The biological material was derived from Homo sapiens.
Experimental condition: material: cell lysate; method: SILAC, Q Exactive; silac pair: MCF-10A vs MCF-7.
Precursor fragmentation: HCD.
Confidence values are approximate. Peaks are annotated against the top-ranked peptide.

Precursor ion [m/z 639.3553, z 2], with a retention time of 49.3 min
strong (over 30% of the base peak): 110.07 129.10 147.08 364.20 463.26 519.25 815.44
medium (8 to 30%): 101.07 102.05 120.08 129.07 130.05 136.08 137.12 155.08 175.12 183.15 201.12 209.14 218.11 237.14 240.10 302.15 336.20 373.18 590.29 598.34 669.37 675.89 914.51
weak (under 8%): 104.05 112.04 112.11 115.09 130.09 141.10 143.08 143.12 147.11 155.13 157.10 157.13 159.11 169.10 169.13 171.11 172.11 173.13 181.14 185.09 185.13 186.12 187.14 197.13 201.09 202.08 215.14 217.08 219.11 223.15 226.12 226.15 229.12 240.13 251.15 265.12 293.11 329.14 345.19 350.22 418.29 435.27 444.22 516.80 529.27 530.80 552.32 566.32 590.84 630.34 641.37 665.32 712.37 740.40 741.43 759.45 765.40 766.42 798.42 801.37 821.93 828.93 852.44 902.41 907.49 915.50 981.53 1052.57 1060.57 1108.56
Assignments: 147.08 is y1+ | 218.11 is y2+ | 519.25 is y5+ | 590.29 is y6+ | 815.44 is y8+ | 914.51 is y9+ | 364.20 is b3+ | 463.26 is b4+ | 759.45 is b7+ | 530.80 is b10++ | 566.32 is b11++ | 129.07 is y1-H2O+ | 130.05 is y1-NH3+ | 201.09 is y2-NH3+ | 741.43 is b7-H2O+ | 336.20 is a3+ | 435.27 is a4+ | 141.10 is int. AP-CO | 155.08 is int. PG | 169.10 is int. AP | 169.13 is int. VP-CO | 197.13 is int. VP | 209.14 is int. HV-CO | 219.11 is int. FA | 223.15 is int. LH-CO | 226.12 is int. APG | 226.15 is int. PK | 237.14 is int. HV | 251.15 is int. LH | 302.15 is int. PGF | 350.22 is int. LHV | 373.18 is int. APGF | 598.34 is int. PKAPGF | 101.07 is imm Q | 110.07 is imm H | 120.08 is imm F
Likeliest peptide: [+42.0106]-ALHVPKAPGFAQ
ID confidence: 0.95
Other possibilities: none
Modifications: acetylation on the N-terminus
Molecular formula: C60H92N16O15
Monoisotopic mass: 1276.6928 Da
Error: +2.5 ppm
Matched intensity: 60%
Cleavages seen: 6 of 11
Protein: T-complex protein 1 subunit theta (CCT8, P50990)
Residues: 2-13
Neutral mass: 1276.696 Da
Residues whose order the peaks leave open: A1-H3, P5-K6, P8-F10